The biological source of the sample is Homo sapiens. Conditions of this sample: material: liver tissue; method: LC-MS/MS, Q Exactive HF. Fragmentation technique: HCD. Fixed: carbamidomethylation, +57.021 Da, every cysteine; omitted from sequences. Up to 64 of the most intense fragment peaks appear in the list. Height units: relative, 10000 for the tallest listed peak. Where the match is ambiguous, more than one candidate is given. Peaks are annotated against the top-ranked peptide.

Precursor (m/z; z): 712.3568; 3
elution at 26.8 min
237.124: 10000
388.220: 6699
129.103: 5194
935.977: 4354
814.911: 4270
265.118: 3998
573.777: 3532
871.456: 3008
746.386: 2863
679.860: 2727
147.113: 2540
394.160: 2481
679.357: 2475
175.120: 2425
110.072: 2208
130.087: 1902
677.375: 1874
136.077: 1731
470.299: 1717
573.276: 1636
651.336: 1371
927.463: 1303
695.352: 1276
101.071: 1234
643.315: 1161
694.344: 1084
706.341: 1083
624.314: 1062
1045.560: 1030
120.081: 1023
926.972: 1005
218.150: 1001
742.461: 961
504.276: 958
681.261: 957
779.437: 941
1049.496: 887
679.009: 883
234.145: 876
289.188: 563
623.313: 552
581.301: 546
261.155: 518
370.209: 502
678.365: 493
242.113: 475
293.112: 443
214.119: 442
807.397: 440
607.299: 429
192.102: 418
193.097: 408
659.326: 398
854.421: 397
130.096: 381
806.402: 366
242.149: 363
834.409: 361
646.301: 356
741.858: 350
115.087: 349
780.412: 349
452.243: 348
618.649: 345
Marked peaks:
237.12	a2
129.10	y1-H2O
935.98	y16(2+)
814.91	y14(2+)
265.12	b2
871.46	y15(2+)
746.39	y13(2+)
147.11	y1
394.16	b3
110.07	imm(H)
130.09	y1-NH3
136.08	imm(Y)
651.34	y6
927.46	y16-NH3(2+)
101.07	imm(Q)
694.34	y12-NH3(2+)
706.34	precursor-H2O(3+)
624.31	y16(3+)
120.08	imm(F)
926.97	y16-H2O(2+)
218.15	y2
504.28	y5
779.44	y7
289.19	y3
581.30	y15(3+)
293.11	YE internal
807.40	b13-H2O(2+)
806.40	y14-NH3(2+)
Peptide matches:
* TYELHSRPEQDKFSQAAK (secure)
PTMs: none
Error: +2.0 ppm
Bond coverage: 10 of 17
Stretches of unproven order: T1-Y2, S6-D11, S14-Q15